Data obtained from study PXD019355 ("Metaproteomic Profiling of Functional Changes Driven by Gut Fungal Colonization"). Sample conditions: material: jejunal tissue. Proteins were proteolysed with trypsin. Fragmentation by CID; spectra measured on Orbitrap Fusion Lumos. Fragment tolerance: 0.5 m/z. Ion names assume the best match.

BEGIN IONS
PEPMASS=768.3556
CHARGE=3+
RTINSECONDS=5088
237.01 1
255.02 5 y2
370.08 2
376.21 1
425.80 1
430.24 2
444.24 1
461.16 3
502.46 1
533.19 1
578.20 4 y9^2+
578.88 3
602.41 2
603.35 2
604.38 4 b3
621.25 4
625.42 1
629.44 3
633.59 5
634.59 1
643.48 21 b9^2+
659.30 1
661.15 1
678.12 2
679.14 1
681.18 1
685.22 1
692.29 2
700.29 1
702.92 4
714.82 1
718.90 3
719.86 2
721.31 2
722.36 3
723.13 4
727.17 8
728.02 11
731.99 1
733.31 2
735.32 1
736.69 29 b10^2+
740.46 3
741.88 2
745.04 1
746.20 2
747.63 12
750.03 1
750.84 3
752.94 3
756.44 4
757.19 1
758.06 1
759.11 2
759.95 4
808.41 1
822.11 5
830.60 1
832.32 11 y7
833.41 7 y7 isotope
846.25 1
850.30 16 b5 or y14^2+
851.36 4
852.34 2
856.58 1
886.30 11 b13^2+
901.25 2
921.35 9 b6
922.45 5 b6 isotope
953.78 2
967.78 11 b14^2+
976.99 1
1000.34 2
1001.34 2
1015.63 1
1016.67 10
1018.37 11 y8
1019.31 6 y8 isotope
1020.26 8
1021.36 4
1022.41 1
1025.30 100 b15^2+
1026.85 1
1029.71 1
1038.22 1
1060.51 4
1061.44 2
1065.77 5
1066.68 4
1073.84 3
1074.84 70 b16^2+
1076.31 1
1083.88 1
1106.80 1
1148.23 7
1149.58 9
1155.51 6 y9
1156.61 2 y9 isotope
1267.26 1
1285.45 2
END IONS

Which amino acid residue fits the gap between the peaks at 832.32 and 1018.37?
The gap is 186.05, which matches tryptophan (W), residue mass 186.08.

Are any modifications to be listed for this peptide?
Yes, as follows: a TMT 6/10/11-plex tag on the N-terminus and carbamidomethylation on C3.

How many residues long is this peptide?
The peptide has 17 residues.

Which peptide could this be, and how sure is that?
(+229.16)-TLC(+57.02)MDAVQHWGNQYDVH (confidence 0.99)